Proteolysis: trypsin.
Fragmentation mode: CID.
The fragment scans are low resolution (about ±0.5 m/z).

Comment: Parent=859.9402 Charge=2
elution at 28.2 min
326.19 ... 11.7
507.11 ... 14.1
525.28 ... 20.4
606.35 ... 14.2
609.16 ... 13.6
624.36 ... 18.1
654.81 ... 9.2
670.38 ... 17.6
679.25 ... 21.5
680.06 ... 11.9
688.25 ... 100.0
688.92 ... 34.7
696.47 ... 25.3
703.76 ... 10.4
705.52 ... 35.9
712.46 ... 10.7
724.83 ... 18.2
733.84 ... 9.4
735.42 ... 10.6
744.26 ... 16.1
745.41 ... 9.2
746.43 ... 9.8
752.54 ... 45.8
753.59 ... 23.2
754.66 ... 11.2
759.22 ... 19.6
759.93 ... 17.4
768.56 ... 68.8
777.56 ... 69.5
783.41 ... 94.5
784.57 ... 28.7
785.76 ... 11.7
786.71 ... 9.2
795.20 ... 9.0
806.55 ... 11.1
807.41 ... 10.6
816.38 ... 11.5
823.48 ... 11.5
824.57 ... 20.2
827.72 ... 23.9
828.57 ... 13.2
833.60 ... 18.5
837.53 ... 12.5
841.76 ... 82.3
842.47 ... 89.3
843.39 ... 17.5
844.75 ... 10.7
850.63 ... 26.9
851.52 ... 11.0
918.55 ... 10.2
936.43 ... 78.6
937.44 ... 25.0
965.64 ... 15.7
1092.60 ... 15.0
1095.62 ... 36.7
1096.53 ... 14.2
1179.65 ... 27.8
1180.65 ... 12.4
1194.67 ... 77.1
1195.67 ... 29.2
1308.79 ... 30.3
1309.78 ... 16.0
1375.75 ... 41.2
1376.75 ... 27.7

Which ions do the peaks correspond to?
525.28 y5, 624.36 y6 +V, 752.54 y7 +Q, 936.43 y9 +PS, 1092.60 y10 +R, 1179.65 y11 +S, 1375.75 y13 +PV, 688.25 y13(2+), 783.41 b7, 1095.62 b10 +PSQ, 1194.67 b11 +V, 1308.79 b12 +N, 705.52 b13(2+) +T, 777.56 b15(2+) +GS, 606.35 y6-18, 735.42 y7-17, 326.19 b3-18, 753.59 y7 M+1, 784.57 b7 M+1, 937.44 y9 M+1, 1096.53 b10 M+1, 1180.65 y11 M+1, 1195.67 b11 M+1, 1309.78 b12 M+1, 1376.75 y13 M+1

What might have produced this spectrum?
LTEPVSRPSQVNTGSF, probability 99%

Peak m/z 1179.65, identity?
mz=1179.65; ion=y11; description=the last 11 residues (SRPSQVNTGSF), charge 1+

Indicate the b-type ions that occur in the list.
b7, b10, b11, b12, b13 and b15.

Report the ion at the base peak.
At m/z 688.25: y13(2+), corresponding to the last 13 residues (PVSRPSQVNTGSF), charge 2+.